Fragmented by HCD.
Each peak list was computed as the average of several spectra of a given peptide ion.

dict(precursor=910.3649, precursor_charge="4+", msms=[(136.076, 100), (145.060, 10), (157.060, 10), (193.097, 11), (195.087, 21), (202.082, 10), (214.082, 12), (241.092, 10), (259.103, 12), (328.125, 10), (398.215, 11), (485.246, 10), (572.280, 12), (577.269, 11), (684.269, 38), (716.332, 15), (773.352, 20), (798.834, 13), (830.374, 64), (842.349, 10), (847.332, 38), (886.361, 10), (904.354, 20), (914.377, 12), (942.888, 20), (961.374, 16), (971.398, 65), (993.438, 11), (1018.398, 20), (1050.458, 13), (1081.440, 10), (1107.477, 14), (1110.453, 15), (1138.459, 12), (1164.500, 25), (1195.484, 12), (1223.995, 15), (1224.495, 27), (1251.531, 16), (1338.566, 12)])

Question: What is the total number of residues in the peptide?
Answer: Residue count: 47.

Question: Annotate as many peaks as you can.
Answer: {"y4": 398.22, "y5 +S": 485.25, "y6 +S": 572.28, "y8 +GS": 716.33, "y9 +G": 773.35, "y10 +G": 830.37, "y11 +Y": 993.44, "y12 +G": 1050.46, "y13 +G": 1107.48, "y14 +G": 1164.50, "y15 +S": 1251.53, "y16 +S": 1338.57, "y20 2+": 798.83, "y21 2+ +S": 842.35, "y23 2+ +GS": 914.38, "y24 2+ +G": 942.89, "y25 2+ +G": 971.40, "y27 2+ +GY": 1081.44, "y29 2+ +GG": 1138.46, "y31 2+ +GG": 1195.48, "y32 2+ +G": 1224.00, "b2 +GH": 195.09, "b9": 684.27, "b10 +Y": 847.33, "b11 +G": 904.35, "b12 +G": 961.37, "b13 +G": 1018.40, "GS internal": 145.06, "GGS internal": 202.08, "GGGS internal": 259.10, "Imm-Y": 136.08, "y32 2+ isotope": 1224.50}

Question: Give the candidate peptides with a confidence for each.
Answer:
1. GHGGSSSGGYGGGSSGGGGGGYGGGSSGGGSSSGGGYGGGSSSGGHK | firm